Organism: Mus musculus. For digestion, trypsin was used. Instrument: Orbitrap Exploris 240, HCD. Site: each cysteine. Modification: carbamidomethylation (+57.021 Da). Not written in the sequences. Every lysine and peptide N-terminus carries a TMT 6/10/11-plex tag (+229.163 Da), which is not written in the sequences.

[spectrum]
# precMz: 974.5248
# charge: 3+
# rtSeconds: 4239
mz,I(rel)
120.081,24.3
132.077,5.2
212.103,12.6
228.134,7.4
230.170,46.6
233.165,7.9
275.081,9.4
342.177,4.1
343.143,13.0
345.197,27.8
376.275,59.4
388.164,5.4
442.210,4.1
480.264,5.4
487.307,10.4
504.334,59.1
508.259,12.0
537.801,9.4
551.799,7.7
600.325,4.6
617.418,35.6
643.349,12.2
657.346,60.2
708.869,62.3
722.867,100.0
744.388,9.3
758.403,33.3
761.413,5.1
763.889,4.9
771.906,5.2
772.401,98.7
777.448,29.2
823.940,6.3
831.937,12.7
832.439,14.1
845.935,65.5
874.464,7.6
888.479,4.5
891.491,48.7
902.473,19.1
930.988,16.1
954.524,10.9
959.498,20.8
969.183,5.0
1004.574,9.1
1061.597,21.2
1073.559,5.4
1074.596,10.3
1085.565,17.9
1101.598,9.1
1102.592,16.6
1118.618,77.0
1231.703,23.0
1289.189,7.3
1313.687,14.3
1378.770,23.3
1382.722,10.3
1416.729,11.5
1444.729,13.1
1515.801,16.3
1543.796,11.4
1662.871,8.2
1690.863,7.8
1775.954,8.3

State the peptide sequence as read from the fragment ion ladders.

Given a precursor m/z of 974.5248 and a charge of 3+, the neutral mass equals 2920.553 Da.

y ions, from the C-terminus, starting at water plus a proton (19.018):
y1 376.275: +357.257 = K(+229.16)
y2 504.334: +128.059 = Q
y3 617.418: +113.084 = L/I
y4 777.448: +160.030 = C(+57.02)
y5 891.491: +114.043 = N
y6 1004.574: +113.083 = L/I
y7 1061.597: +57.023 = G
y8 1118.618: +57.021 = G
y9 1231.703: +113.085 = L/I
y10 1378.770: +147.067 = F
What remains between the final y ion and the whole peptide (MH+)? 1542.79 = a gap (residues unknown)

The b-ion series, read from the N-terminus, with a start of 1.007 (one proton):
b1 345.197: +344.190 = D with the terminal +229.16
b2 508.259: +163.062 = Y
b4 761.413: +253.154 = perhaps P + R (order unknown)
b ion 1102.592: +341.179 = a gap (residues unknown)
b ion 1313.687: +211.095 = perhaps N + P (order unknown)
b ion 1444.729: +131.042 = M
b ion 1543.796: +99.067 = V
b ion 1690.863: +147.067 = F

Reading, N- to C-terminus: DY[253.154][341.179][211.095]MVFLGGLNCLQK (unresolved stretches are given as masses). Each L may be isoleucine.

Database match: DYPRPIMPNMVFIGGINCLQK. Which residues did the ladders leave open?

PR accounts for the 253.154 gap (calc. 253.154).
PIM accounts for the 341.179 gap (calc. 341.177).
PN accounts for the 211.095 gap (calc. 211.096).
Total: 2920.553 Da calculated, 2920.553 Da from the precursor.

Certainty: high, 99%
Fragment assignments: 376.275 y1 +K, 504.334 y2 +Q, 617.418 y3 +L, 777.448 y4 +C, 891.491 y5 +N, 1004.574 y6 +I, 1061.597 y7 +G, 1118.618 y8 +G, 1231.703 y9 +I, 1378.770 y10 +F, 1289.189 y20(2+), 345.197 b1 +D, 508.259 b2 +Y, 761.413 b4 +PR, 1102.592 b7 +PIM, 551.799 b7(2+), 600.325 b8(2+) +P, 1313.687 b9 +N, 657.346 b9(2+), 1444.729 b10 +M, 722.867 b10(2+), 1543.796 b11 +V, 772.401 b11(2+), 1690.863 b12 +F, 845.935 b12(2+), 902.473 b13(2+) +I, 930.988 b14(2+) +G, 959.498 b15(2+) +G, 487.307 y2-17, 874.464 y5-17, 1101.598 y8-17, 744.388 b4-17, 954.524 b6-17, 1085.565 b7-17, 763.889 b11-17(2+), 480.264 a2, 1074.596 a7, 1416.729 a10, 1515.801 a11, 1662.871 a12, 212.103 int PN, 228.134 int IN, 275.081 int NC, 342.177 int GGIN, 343.143 int MPN, 388.164 int INC, 442.210 int PNMV, 120.081 Imm-F, 230.170 intact tag